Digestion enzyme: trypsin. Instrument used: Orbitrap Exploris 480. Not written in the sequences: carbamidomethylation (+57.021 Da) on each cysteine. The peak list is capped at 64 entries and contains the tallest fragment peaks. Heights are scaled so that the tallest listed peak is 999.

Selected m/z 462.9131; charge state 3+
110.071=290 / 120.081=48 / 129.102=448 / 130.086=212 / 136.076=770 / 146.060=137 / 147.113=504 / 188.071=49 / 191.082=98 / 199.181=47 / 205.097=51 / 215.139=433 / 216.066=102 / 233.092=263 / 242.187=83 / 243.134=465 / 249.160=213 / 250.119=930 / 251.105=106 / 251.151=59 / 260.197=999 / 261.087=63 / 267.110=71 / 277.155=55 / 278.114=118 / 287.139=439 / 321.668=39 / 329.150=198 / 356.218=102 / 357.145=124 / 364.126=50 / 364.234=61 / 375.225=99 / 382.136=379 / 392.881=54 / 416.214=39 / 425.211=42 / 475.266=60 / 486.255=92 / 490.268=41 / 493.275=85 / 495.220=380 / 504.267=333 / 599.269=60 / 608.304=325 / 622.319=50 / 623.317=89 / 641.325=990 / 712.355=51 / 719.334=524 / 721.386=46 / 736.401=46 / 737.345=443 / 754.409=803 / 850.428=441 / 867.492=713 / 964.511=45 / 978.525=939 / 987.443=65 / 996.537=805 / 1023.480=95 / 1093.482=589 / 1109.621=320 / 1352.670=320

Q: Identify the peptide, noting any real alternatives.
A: NYLELLHEDLK
Estimated confidence: 0.99

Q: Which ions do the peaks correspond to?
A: 147.113 y1, 260.197 y2, 375.225 y3, 504.267 y4, 641.325 y5, 754.409 y6, 867.492 y7, 996.537 y8, 1109.621 y9, 278.114 b2, 129.102 y1-H2O, 130.086 y1-NH3, 242.187 y2-H2O, 486.255 y4-H2O, 623.317 y5-H2O, 736.401 y6-H2O, 978.525 y8-H2O, 261.087 b2-NH3, 250.119 a2, 215.139 int LE-CO, 243.134 int LE, 249.160 int YL-CO, 251.151 int LH, 267.110 int HE, 277.155 int YL, 356.218 int LEL, 364.126 int HED-H2O, 364.234 int LLH, 382.136 int HED, 493.275 int ELLH, 495.220 int LHED, 110.071 imm(H), 136.076 imm(Y)

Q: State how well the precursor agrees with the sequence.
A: The calculated m/z equals 462.9136; accordingly, the error equals -1.2 ppm.

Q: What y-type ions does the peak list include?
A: y1, y2, y3, y4, y5, y6, y7, y8 and y9.

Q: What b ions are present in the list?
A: b2.

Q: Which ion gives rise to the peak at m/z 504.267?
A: Ion y4 is the peak at m/z 504.267: the last 4 residues (EDLK), charge 1+.